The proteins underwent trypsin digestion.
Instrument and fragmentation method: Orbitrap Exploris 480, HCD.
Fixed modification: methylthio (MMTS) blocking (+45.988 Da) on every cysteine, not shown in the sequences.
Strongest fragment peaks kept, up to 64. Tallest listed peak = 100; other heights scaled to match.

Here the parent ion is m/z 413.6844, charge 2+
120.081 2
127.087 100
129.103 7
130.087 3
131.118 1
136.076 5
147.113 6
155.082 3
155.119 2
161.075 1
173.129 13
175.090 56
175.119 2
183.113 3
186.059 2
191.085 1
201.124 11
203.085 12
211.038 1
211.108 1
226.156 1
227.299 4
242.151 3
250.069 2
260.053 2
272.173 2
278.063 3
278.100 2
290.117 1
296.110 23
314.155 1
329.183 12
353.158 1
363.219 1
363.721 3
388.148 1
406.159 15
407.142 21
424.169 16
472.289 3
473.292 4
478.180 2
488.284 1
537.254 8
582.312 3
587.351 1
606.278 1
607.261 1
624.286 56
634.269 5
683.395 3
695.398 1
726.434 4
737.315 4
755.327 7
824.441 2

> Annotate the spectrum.
* 147.11 = y1
* 296.11 = y2
* 424.17 = y3
* 537.25 = y4
* 624.29 = y5
* 755.33 = y6
* 203.09 = b2
* 290.12 = b3
* 129.10 = y1-H2O
* 130.09 = y1-NH3
* 278.10 = y2-H2O
* 406.16 = y3-H2O
* 407.14 = y3-NH3
* 606.28 = y5-H2O
* 607.26 = y5-NH3
* 737.32 = y6-H2O
* 175.09 = a2
* 173.13 = internal SI-CO
* 183.11 = internal SI-H2O
* 201.12 = internal SI
* 242.15 = internal IQ
* 250.07 = internal QC-CO
* 278.06 = internal QC
* 329.18 = internal SIQ
* 478.18 = internal SIQC

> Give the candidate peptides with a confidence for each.
AMSIQCK, probability 99%

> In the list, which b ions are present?
b2 and b3.

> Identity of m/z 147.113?
What appears at m/z 147.113 is y1, namely the last residue (K), charge 1+.